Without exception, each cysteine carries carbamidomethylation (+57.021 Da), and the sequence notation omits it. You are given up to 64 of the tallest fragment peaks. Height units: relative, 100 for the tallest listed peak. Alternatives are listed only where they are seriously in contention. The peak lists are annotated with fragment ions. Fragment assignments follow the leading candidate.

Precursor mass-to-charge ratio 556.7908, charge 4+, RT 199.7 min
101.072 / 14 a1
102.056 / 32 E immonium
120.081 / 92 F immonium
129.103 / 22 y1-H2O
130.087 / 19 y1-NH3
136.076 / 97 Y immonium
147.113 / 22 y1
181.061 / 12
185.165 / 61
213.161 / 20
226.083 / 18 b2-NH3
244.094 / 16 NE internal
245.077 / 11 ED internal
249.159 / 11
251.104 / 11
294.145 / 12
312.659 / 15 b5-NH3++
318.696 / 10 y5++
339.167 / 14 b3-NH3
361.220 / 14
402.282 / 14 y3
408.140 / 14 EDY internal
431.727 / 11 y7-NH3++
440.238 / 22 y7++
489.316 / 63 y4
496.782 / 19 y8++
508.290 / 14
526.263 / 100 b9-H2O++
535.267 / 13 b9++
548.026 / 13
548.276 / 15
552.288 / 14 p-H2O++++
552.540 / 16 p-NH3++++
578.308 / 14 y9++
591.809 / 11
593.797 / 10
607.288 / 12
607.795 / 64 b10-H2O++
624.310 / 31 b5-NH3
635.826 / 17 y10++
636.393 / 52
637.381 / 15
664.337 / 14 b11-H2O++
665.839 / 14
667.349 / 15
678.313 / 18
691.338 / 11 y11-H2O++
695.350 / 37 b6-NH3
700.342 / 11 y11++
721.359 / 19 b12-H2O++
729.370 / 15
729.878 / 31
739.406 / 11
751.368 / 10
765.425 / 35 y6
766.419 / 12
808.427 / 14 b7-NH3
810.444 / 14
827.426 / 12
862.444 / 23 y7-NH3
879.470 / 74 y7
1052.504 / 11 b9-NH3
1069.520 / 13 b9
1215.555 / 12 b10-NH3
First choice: QNLERAIEDYINEFSVRK
Conf.: near certain
Lower-ranked matches: -
Chemical formula: C97H154N28O32
Matched intensity: 71%
Observed mass: 2223.134 Da

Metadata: Sample source (organism): Homo sapiens. The sample: method: Q Exactive, LC-MS/MS. Digestion of the proteins employed trypsin. Dissociation method: HCD.